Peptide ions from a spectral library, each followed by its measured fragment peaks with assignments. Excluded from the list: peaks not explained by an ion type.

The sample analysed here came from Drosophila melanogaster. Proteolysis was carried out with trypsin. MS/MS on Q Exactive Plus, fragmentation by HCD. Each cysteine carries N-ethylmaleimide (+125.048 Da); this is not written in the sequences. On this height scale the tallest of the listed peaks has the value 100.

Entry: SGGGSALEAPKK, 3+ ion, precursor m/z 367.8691
84.045 <7> immonium E-H2O
84.082 <25> immonium K-NH3
86.097 <100> immonium L/I
102.056 <10> immonium E
117.066 <11> a2
129.103 <35> y1-H2O
130.086 <6> y1-NH3
145.061 <15> b2
147.113 <10> y1
202.082 <22> b3
372.261 <10> y3
399.163 <6> b6-H2O
443.298 <9> y4
507.783 <6> y11++
572.341 <8> y5
685.426 <7> y6
ID confidence: 0.99

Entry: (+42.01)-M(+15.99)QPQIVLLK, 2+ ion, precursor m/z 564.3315
84.045 <12> immonium Q-NH3
84.081 <4> immonium K-NH3
86.097 <36> immonium L/I
101.071 <41> immonium Q
129.103 <7> y1-H2O
130.087 <7> y1-NH3
147.113 <18> y1
162.059 <11> a1
190.053 <100> b1
226.119 <8> internal QP
254.114 <6> b2-CH4SO
260.197 <10> y2
318.112 <10> b2
339.203 <6> internal PQI
373.281 <12> y3
405.776 <15> y7++
438.271 <7> internal PQIV
472.350 <13> y4
532.329 <7> p-CH4SO++
551.355 <8> internal PQIVL
585.433 <6> y5
656.308 <3> b5
664.439 <5> internal PQIVLL
713.492 <5> y6
755.373 <2> b6
810.545 <55> y7
921.578 <18> y8-NH3
938.603 <17> y8
ID confidence: 0.99

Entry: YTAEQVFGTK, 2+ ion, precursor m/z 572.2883
84.045 <13> immonium E-H2O
84.082 <24> immonium K-NH3
101.072 <20> immonium Q
102.055 <10> immonium E
120.081 <45> immonium F
129.103 <75> y1-H2O
130.087 <20> y1-NH3
136.076 <100> immonium Y
147.113 <46> y1
237.124 <62> a2
247.108 <18> b2-H2O
265.119 <33> b2
305.182 <15> y3
318.146 <13> b3-H2O
452.251 <21> y4
563.280 <14> p-H2O++
563.772 <16> p-NH3++
679.377 <14> y6
808.420 <25> y7
879.458 <72> y8
980.506 <25> y9
ID confidence: 0.99

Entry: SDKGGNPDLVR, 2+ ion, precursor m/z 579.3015
84.082 <20> immonium K-NH3
86.097 <9> immonium L/I
87.056 <4> immonium N
175.072 <4> a2
175.119 <21> y1
203.066 <9> b2
244.129 <9> internal DK
274.188 <4> y2
313.151 <11> b3-H2O
331.162 <7> b3
370.173 <7> b4-H2O
387.272 <21> y3
388.183 <9> b4
445.206 <7> b5
469.757 <6> y9-NH3++
478.270 <97> y9++
535.785 <12> y10++
542.222 <5> b6-NH3
559.248 <15> b6
570.295 <24> p-H2O++
599.352 <53> y5
713.396 <11> y6
770.416 <24> y7
771.327 <7> b8
827.438 <100> y8
955.535 <6> y9
ID confidence: 0.99